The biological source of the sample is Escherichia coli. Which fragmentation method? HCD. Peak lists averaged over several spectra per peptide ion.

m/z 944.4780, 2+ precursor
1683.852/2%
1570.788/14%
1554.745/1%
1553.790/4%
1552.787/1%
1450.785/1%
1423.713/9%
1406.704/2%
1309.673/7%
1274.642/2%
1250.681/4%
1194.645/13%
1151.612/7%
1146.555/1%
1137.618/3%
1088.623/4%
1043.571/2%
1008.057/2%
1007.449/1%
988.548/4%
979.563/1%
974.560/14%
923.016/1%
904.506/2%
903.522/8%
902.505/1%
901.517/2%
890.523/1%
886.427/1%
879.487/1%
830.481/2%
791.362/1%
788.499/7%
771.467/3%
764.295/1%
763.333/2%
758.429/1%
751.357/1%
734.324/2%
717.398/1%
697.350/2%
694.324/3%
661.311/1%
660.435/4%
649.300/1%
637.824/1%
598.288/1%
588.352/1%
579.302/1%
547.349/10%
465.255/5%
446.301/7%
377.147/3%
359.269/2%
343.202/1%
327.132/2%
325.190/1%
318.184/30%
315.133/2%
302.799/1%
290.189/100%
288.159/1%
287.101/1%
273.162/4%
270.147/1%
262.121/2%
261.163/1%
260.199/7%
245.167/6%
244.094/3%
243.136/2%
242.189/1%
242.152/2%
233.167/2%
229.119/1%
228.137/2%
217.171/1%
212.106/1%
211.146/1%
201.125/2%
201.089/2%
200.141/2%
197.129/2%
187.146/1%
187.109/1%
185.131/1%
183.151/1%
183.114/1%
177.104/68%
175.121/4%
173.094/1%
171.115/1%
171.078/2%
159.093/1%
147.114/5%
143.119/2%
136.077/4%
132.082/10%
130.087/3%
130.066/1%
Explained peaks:
y1 +K 147.11
y2 +L 260.20
y3 +V 359.27
y4 +S 446.30
y5 +T 547.35
y6 +I 660.44
y7 +Q 788.50
y8 +D 903.52
y9 +A 974.56
y10 +Y 1137.62
y11 +G 1194.65
b5 694.32
b6 +G 751.36
y1-NH3 130.09
y2-H2O 242.19
y7-NH3 771.47
y14-NH3 1552.79
b6-NH3 734.32
immonium Y 136.08
Sequence: (+58.01)-FLFNNGYADQITSVLK (high, 99%)
Mods: carboxymethylation on the N-terminus; Formula: C87H130N20O27; Calculated mass: 1886.9414 Da; Matched intensity: 20%; Cleavages seen: 11 of 15; Protein match: Bifunctional aldehyde-alcohol dehydrogenase AdhE (adhE, P0A9Q7)